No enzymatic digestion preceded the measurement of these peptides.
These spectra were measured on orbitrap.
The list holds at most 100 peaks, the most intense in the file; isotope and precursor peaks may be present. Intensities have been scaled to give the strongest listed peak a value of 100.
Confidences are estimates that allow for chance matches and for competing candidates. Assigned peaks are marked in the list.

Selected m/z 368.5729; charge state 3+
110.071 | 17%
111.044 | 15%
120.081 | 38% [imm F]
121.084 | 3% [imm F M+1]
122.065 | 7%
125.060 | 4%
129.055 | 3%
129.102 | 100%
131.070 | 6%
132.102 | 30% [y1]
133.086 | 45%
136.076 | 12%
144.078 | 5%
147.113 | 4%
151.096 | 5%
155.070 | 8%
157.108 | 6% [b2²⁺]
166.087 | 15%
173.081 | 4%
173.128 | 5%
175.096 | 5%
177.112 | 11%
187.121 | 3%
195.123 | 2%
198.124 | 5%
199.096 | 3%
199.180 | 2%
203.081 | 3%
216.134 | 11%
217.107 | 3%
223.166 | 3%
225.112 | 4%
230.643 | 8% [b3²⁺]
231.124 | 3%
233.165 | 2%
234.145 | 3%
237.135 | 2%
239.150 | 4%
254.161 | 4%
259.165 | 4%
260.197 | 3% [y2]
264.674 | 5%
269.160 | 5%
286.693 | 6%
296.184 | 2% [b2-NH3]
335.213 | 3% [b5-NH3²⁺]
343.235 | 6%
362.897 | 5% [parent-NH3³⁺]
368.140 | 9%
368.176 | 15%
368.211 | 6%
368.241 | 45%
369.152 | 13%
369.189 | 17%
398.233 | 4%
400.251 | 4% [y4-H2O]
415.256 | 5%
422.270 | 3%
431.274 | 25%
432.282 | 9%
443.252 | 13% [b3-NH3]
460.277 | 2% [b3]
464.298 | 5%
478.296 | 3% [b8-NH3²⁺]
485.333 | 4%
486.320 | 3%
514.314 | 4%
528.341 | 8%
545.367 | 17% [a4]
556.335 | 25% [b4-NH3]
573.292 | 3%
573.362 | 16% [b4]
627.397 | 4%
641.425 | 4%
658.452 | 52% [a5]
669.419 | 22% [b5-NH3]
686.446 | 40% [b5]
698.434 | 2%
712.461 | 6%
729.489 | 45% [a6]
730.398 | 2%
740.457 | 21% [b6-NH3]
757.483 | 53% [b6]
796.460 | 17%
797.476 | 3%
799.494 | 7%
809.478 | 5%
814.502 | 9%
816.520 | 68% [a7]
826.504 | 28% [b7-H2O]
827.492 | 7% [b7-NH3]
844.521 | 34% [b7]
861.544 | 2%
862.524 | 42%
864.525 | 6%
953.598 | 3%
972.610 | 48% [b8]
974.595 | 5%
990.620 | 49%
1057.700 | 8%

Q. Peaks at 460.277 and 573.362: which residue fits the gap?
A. The distance between the peaks is 113.085, which fits the residue mass of leucine or isoleucine (L/I), 113.084.

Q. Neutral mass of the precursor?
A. It is 1102.697 Da, since (m/z − 1.00728) × 3 gives that value.

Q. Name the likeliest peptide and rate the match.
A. RRFILASKL [99%]

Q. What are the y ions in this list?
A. y1 and y2.

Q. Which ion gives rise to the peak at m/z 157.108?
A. Ion b2²⁺ is the peak at m/z 157.108: the first 2 residues (RR), charge 2+.